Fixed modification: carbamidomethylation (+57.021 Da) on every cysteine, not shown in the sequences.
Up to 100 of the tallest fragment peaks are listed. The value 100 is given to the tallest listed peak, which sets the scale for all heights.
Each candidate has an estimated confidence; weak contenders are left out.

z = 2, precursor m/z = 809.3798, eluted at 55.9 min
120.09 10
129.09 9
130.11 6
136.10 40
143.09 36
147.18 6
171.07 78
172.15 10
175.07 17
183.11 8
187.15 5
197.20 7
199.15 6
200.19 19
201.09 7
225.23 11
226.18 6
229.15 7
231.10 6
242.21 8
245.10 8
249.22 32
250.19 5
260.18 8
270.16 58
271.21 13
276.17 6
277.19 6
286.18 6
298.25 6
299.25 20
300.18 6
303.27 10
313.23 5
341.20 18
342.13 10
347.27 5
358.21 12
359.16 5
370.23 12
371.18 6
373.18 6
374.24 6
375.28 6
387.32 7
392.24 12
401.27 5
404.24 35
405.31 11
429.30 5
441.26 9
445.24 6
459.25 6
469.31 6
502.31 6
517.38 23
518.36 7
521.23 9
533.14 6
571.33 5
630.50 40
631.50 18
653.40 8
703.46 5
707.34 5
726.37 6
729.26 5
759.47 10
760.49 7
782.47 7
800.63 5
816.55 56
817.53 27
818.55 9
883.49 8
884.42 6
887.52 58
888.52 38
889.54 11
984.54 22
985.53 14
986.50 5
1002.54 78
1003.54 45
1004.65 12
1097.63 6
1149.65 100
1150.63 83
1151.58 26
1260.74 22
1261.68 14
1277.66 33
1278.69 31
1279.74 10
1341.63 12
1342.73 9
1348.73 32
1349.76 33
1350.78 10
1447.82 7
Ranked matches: {"YLDELTTEYDDIK": "90%"}
Molecular formula: C72H108N14O28; Matched intensity: 12%; Bonds covered: 9 of 12; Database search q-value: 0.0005; Source protein: Tropomyosin (A0A913XTS2); Protein positions: 210-222; Neutral mass: 1616.745 Da; Order not shown by the fragments: Y1-L2, Y9-D11
Annotated peaks: 129.09 -> y1-H2O, 147.18 -> y1, 242.21 -> y2-H2O, 249.22 -> a2, 260.18 -> y2, 277.19 -> b2, 358.21 -> y3-NH3, 374.24 -> b3-H2O, 392.24 -> b3, 521.23 -> b4, 653.40 -> y5, 707.34 -> a6, 782.47 -> y6, 883.49 -> y7, 984.54 -> y8, 985.53 -> y8 13C, 1097.63 -> y9, 1341.63 -> y11, 1342.73 -> y11 13C

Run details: The sample comes from Exaiptasia diaphana. Sample conditions: material: host tissue fraction (symbionts removed). The proteins had been digested by trypsin. Instrument: Orbitrap Fusion Lumos (fragmentation by HCD). Fragment masses are of low resolution, good to about 0.5 m/z.